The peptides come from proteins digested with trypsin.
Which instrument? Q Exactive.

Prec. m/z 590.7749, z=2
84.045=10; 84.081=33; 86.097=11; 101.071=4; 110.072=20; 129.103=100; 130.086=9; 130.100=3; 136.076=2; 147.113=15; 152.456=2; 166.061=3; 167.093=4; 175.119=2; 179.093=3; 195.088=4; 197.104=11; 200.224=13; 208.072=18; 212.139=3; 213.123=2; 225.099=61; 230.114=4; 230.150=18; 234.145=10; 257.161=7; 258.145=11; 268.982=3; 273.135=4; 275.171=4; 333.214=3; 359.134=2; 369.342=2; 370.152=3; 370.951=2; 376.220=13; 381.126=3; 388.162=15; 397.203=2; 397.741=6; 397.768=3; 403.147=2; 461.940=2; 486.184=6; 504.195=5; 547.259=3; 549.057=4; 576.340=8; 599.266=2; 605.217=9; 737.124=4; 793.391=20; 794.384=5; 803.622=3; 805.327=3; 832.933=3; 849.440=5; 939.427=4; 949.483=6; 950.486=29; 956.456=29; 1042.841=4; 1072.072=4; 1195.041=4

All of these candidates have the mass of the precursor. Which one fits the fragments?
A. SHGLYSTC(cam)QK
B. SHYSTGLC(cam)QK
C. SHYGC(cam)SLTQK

Best fit: C

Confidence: firm, 99%
Ions assigned: 84.05 [imm(Q-NH3)] | 84.08 [imm(K-NH3)] | 86.10 [imm(L/I)] | 101.07 [imm(Q)] | 110.07 [imm(H)] | 129.10 [y1-H2O] | 130.09 [y1-NH3] | 136.08 [imm(Y)] | 147.11 [y1] | 197.10 [a2] | 225.10 [b2] | 230.11 [internal TQ] | 257.16 [y2-H2O] | 258.15 [y2-NH3] | 275.17 [y2] | 370.15 [b3-H2O] | 376.22 [y3] | 381.13 [internal YGC(cam)] | 388.16 [b3] | 397.20 [y7^2] | 547.26 [y9^2] | 576.34 [y5] | 605.22 [b5] | 793.39 [y7] | 805.33 [b7] | 939.43 [y8-NH3] | 956.46 [y8]